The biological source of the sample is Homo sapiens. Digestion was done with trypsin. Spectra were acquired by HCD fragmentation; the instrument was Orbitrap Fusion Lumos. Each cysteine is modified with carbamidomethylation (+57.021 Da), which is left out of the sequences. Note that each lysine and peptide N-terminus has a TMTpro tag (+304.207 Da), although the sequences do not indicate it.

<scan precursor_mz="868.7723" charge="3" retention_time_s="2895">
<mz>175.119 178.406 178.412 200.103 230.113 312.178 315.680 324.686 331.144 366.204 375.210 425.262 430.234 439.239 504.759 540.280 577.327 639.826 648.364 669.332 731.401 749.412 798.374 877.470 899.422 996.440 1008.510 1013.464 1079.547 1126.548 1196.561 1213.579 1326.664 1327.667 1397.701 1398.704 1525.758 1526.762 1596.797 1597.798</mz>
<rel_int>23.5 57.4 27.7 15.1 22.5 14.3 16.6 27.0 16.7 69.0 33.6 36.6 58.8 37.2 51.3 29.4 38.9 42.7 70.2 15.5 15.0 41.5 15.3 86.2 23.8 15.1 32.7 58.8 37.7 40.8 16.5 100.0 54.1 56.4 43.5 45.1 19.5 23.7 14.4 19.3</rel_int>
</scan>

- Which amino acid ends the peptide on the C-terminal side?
  Arginine [R].

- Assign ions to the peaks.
  175.119  y1
312.178  y2
425.262  y3
669.332  y5
798.374  y6
899.422  y7
1013.464  y8
1126.548  y9
1213.579  y10
1326.664  y11
1397.701  y12
1525.758  y13
1596.797  y14
577.327  b3
648.364  b4
749.412  b5
877.470  b6
1008.510  b7
1079.547  b8
996.440  y8-NH3
1196.561  y10-NH3
731.401  b5-H2O
200.103  AQ internal
230.113  TQ internal
331.144  QMA internal
1327.667  y11 M+1
1398.704  y12 M+1
1526.762  y13 M+1
1597.798  y14 M+1

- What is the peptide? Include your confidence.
  GNTATQMAQALSLNTEEDIHR (prob. 99%)